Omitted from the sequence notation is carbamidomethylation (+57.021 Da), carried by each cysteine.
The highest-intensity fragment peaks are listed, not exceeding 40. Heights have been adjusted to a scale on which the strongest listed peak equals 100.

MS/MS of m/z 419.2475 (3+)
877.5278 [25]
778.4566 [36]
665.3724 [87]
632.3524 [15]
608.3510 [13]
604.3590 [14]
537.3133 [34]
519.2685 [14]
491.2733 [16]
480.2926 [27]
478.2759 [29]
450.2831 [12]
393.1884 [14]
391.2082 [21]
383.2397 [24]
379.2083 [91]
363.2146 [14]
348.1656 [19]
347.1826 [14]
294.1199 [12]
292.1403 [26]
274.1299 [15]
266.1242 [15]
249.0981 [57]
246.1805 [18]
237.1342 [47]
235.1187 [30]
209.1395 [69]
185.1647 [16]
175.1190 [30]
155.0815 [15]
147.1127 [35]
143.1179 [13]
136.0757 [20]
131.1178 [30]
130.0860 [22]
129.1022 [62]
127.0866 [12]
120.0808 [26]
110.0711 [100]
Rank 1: LQHVLGAGPHVK
Estimated confidence: 99%
Mods: none; Formula: C57H94N18O14; Monoisotopic mass: 1254.7197 Da; Protein: Cytochrome b-c1 complex subunit 2, mitochondrial (UQCRC2, P22695); Species: Homo sapiens; Stretches of unproven order: L1-H3
Peak annotations: imm(H) 110.0711; int GP-28 127.0866; y1-18 129.1022; y1-17 130.0860; y1 147.1127; int GP 155.0815; int HV-28 209.1395; int PH 235.1187; int HV 237.1342; y2 246.1805; int QH 266.1242; int GPH 292.1403; b3 379.2083; y3 383.2397; int GPHV 391.2082; a4 450.2831; b4 478.2759; y4 480.2926; y5 537.3133; y6 608.3510; y7 665.3724; y8 778.4566; y9 877.5278

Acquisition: Taxonomy: Homo sapiens. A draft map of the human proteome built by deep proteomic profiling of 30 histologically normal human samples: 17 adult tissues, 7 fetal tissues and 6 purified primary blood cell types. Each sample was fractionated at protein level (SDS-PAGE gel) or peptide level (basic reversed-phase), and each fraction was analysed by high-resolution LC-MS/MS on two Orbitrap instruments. Fragmentation by HCD.